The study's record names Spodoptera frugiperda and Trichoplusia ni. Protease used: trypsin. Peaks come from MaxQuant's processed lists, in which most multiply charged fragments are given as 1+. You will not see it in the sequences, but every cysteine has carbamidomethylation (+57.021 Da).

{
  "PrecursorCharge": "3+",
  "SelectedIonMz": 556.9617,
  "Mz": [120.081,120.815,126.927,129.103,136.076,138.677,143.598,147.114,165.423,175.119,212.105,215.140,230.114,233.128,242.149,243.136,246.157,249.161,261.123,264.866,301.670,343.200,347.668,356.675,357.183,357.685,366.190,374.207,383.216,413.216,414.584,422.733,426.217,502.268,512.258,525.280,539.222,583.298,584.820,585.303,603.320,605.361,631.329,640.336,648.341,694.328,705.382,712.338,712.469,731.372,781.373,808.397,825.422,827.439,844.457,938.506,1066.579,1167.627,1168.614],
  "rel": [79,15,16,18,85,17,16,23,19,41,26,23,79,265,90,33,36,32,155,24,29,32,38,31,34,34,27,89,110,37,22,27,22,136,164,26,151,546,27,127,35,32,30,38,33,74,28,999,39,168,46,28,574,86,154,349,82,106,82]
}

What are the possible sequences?
- PYLQTQLLEAEHAR	99%

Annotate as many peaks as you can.
136.076 -> imm Y | 175.119 -> y1+ | 212.105 -> int(QT-H2O) | 215.140 -> int(LE-CO) | 230.114 -> int(QT) | 233.128 -> a2+ | 242.149 -> int(LQ) | 243.136 -> int(LE) | 246.157 -> y2+ | 261.123 -> b2+ | 343.200 -> int(LQT) | 347.668 -> y6-H2O++ | 356.675 -> y6++ | 366.190 -> y3-NH3+ | 374.207 -> b3+ | 383.216 -> y3+ | 413.216 -> y7++ | 502.268 -> b4+ | 512.258 -> y4+ | 525.280 -> y9-NH3++ | 583.298 -> y5+ | 585.303 -> b5-H2O+ | 603.320 -> b5+ | 648.341 -> y11++ | 694.328 -> y6-H2O+ | 712.338 -> y6+ | 731.372 -> b6+ | 808.397 -> y7-NH3+ | 825.422 -> y7+ | 827.439 -> b7-NH3+ | 844.457 -> b7+ | 938.506 -> y8+ | 1066.579 -> y9+ | 1167.627 -> y10+